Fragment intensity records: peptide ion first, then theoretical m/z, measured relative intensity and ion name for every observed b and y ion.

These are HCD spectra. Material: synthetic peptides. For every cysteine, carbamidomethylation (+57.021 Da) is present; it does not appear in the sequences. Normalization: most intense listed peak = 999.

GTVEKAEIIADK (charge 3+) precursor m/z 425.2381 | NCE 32
(147.1128, 999) y1
(159.0764, 259) b2
(258.1448, 61) b3
(262.1397, 408) y2
(333.1768, 624) y3
(380.2160, 57) y7 2+
(444.2635, 274) y8 2+
(446.2609, 446) y4
(558.3190, 107) y10 2+
(586.3195, 104) b6
(688.3876, 126) y6
(715.3621, 94) b7
(759.4247, 452) y7
(828.4462, 118) b8
(887.5197, 169) y8

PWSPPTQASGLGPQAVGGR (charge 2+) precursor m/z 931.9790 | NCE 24
(175.1190, 32) y1
(284.1393, 107) b2
(289.1619, 60) y3
(371.1714, 140) b3
(684.3787, 33) y7
(741.4002, 89) y8
(746.8970, 999) y16 2+
(790.4130, 281) y17 2+
(794.3832, 57) b7
(865.4203, 41) b8
(998.5378, 86) y11
(1069.5748, 65) y12
(1122.5579, 37) b11
(1395.7339, 58) y15
(1492.7866, 103) y16
(1579.8187, 46) y17

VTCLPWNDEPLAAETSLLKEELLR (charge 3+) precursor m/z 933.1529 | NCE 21
(175.1190, 5) y1
(201.1234, 27) b2
(361.1540, 206) b3
(401.2871, 2) y3
(474.2381, 296) b4
(530.3297, 2) y4
(571.2908, 16) b5
(601.3611, 3) y10 2+
(659.3723, 5) y5
(701.4010, 4) y12 2+
(736.9196, 3) y13 2+
(757.3702, 11) b6
(787.4672, 4) y6
(841.9880, 19) y15 2+
(871.4131, 12) b7
(906.5093, 25) y16 2+
(964.0228, 48) y17 2+
(986.4400, 7) b8
(1021.0443, 39) y18 2+
(1114.0839, 45) y19 2+
(1162.6102, 999) y20 2+
(1219.1523, 65) y21 2+
(1299.1676, 22) y22 2+
(1401.7948, 2) y12
(1472.8319, 2) y13
(1682.9688, 2) y15
(1812.0114, 2) y16

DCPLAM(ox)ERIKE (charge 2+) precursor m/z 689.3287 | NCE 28
(148.0604, 41) y1
(276.0649, 353) b2
(276.1554, 128) y2
(373.1176, 65) b3
(389.2395, 14) y3
(446.7315, 11) y7 2+
(486.2017, 66) b4
(503.2735, 24) y8 2+
(545.3406, 37) y4
(551.7999, 999) y9 2+
(557.2388, 34) b5
(615.8021, 27) b10 2+
(631.8152, 235) y10 2+
(674.3832, 59) y5
(704.2742, 8) b6
(821.4186, 91) y6
(892.4557, 198) y7
(989.4179, 25) b8
(1005.5397, 56) y8
(1102.5925, 335) y9

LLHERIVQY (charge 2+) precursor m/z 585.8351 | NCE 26
(182.0812, 79) y1
(227.1754, 55) b2
(310.1397, 136) y2
(325.1927, 13) b5 2+
(364.2343, 105) b3
(381.7347, 45) b6 2+
(409.2082, 21) y3
(431.2689, 94) b7 2+
(472.7511, 999) y7 2+
(493.2769, 21) b4
(495.2982, 635) b8 2+
(529.2931, 136) y8 2+
(649.3780, 30) b5
(678.3933, 56) y5
(762.4621, 76) b6
(807.4359, 182) y6
(861.5305, 327) b7
(944.4948, 245) y7
(989.5891, 64) b8
(1057.5789, 20) y8

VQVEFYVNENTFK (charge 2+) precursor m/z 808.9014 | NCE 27
(147.1128, 25) y1
(228.1343, 999) b2
(294.1812, 35) y2
(327.2027, 225) b3
(395.2289, 30) y3
(456.2453, 105) b4
(509.2718, 77) y4
(581.2824, 22) y9 2+
(603.3137, 43) b5
(638.3144, 73) y5
(645.8037, 1) y10 2+
(695.3379, 16) y11 2+
(752.3574, 244) y6
(759.3672, 22) y12 2+
(766.3770, 42) b6
(851.4258, 253) y7
(865.4454, 15) b7
(1014.4891, 362) y8
(1108.5310, 7) b9
(1161.5575, 381) y9
(1290.6001, 399) y10
(1389.6685, 564) y11
(1517.7271, 4) y12

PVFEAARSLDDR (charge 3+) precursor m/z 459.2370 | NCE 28
(175.1190, 113) y1
(197.1284, 157) b2
(290.1459, 228) y2
(344.1969, 30) b3
(452.2358, 64) y8 2+
(516.7571, 99) y9 2+
(543.7825, 36) b10 2+
(544.2766, 27) b5
(590.2913, 999) y10 2+
(615.3137, 31) b6
(639.8255, 371) y11 2+
(761.3900, 37) y6

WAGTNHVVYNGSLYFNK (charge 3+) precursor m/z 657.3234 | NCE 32
(147.1128, 330) y1
(258.1237, 379) b2
(261.1557, 851) y2
(315.1452, 46) b3
(334.1510, 241) b6 2+
(383.6852, 176) b7 2+
(408.2242, 932) y3
(416.1928, 27) b4
(433.2194, 73) b8 2+
(530.2358, 33) b5
(571.2875, 999) y4
(600.2833, 45) b11 2+
(667.2947, 300) b6
(684.3715, 394) y5
(720.8671, 171) y12 2+
(766.3631, 191) b7
(771.4036, 341) y6
(777.8886, 80) y13 2+
(828.4125, 637) y14 2+
(828.4250, 637) y7
(856.9232, 493) y15 2+
(865.4315, 207) b8
(892.4418, 667) y16 2+
(942.4680, 570) y8
(1028.4949, 86) b9
(1105.5312, 871) y9
(1142.5377, 87) b10
(1204.5997, 899) y10
(1286.5913, 43) b12
(1303.6681, 288) y11
(1440.7271, 35) y12